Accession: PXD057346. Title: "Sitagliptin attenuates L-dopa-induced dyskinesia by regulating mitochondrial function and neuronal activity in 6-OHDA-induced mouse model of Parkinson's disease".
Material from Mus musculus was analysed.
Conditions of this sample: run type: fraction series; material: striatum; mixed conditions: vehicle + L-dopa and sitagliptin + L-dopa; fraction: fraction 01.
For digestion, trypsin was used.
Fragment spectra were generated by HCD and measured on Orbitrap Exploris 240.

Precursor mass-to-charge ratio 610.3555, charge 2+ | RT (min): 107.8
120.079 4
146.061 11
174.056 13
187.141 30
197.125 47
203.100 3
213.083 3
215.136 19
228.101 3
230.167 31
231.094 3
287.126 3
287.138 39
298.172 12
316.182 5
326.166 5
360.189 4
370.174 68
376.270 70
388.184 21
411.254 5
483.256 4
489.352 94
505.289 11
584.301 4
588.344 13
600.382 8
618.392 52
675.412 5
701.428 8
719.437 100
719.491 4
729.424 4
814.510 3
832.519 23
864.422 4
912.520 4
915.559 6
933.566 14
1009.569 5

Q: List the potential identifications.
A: {"[Acetyl]-MITLTELK[TMT6plex]": "confident, 99%"}

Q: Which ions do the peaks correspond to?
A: {"719.437": "y4", "489.352": "y2", "376.270": "y1", "370.174": "b3-18", "618.392": "y3", "197.125": "internal-IT-18", "287.138": "b2", "230.167": "cleaved tag", "187.141": "internal-IT-28", "832.519": "y5", "388.184": "b3", "215.136": "internal-IT", "933.566": "y6", "174.056": "b1", "298.172": "internal-TLT-18", "146.061": "a1", "600.382": "y3-18", "701.428": "y4-18", "915.559": "y6-18", "316.182": "internal-TLT", "584.301": "b5-18", "360.189": "a3", "483.256": "b4-18", "203.100": "internal-TE-28", "213.083": "internal-TE-18", "231.094": "internal-TE", "814.510": "y5-18"}

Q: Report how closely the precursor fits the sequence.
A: Computed m/z 610.3621, giving -10.8 ppm error.